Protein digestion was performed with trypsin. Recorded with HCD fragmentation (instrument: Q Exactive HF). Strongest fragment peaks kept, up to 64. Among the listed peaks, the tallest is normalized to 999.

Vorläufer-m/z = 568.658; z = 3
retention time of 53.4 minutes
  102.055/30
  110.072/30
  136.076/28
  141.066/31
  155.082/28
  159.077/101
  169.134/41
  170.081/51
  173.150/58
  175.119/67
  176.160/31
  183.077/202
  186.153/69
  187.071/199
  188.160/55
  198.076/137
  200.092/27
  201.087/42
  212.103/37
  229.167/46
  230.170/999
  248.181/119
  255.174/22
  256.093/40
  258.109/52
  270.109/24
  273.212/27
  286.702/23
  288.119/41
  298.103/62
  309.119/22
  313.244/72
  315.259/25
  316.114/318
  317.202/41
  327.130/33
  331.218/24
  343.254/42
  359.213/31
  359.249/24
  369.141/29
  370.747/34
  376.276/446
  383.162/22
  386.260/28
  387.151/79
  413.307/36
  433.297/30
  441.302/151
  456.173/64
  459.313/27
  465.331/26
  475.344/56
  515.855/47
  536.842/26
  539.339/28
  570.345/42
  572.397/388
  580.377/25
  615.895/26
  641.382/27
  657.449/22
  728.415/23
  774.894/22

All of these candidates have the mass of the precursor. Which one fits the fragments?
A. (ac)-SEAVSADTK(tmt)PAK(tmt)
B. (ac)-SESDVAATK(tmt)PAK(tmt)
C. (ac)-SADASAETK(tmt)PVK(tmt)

Choose C, (ac)-SADASAETK(tmt)PVK(tmt).

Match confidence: confident, 99%
Marked peaks:
* 102.055 = a1
* 183.077 = b2-H2O
* 201.087 = b2
* 230.170 = intact tag
* 258.109 = internal-ADA
* 286.702 = y3 2+
* 288.119 = a3
* 298.103 = b3-H2O
* 316.114 = b3
* 359.249 = y1-NH3
* 369.141 = b4-H2O
* 376.276 = y1
* 387.151 = b4
* 456.173 = b5-H2O
* 465.331 = y4 2+
* 475.344 = y2
* 515.855 = y5 2+
* 572.397 = y3
* 580.377 = y6 2+
* 615.895 = y7 2+